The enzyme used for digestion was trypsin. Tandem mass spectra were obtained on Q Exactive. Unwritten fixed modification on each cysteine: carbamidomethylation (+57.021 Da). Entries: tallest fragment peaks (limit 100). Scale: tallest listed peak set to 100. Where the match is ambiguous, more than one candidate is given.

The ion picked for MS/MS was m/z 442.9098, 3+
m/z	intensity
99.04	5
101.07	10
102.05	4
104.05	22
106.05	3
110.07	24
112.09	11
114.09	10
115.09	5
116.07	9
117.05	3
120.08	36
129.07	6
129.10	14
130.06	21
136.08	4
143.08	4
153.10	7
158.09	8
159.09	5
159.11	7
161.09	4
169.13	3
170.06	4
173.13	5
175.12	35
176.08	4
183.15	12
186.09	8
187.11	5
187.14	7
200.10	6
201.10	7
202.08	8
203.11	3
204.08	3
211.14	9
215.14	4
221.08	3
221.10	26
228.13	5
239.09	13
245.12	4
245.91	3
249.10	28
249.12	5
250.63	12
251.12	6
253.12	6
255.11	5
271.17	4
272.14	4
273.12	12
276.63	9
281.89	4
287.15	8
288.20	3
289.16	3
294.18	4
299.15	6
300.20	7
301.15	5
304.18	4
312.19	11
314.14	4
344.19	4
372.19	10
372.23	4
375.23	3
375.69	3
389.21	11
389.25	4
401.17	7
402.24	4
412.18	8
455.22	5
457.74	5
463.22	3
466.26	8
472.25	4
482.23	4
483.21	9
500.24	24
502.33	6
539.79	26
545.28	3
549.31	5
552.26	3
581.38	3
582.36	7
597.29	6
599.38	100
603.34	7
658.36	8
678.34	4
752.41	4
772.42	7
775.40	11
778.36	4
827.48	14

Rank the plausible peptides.
VSGGAQPMPLTLR (99%)

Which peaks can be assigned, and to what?
mz,ion
175.12,y1
288.20,y2
389.25,y3
502.33,y4
599.38,y5
300.20,y5^2
827.48,y7
187.11,b2
301.15,b4
372.19,b5
500.24,b6
597.29,b7
158.09,y1-NH3
271.17,y2-NH3
372.23,y3-NH3
581.38,y5-H2O
582.36,y5-NH3
482.23,b6-H2O
483.21,b6-NH3
159.11,a2
344.19,a5
472.25,a6
186.09,GGA internal
202.08,SGG internal
273.12,SGGA internal
294.18,PLT-H2O internal
312.19,PLT internal
314.14,GGAQ internal
101.07,Q immonium
104.05,M immonium
112.09,R-NH3 immonium

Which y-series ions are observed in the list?
y1, y2, y3, y4, y5 and y7.

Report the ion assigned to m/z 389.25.
At m/z 389.25: y3, corresponding to the last 3 residues (TLR), charge 1+.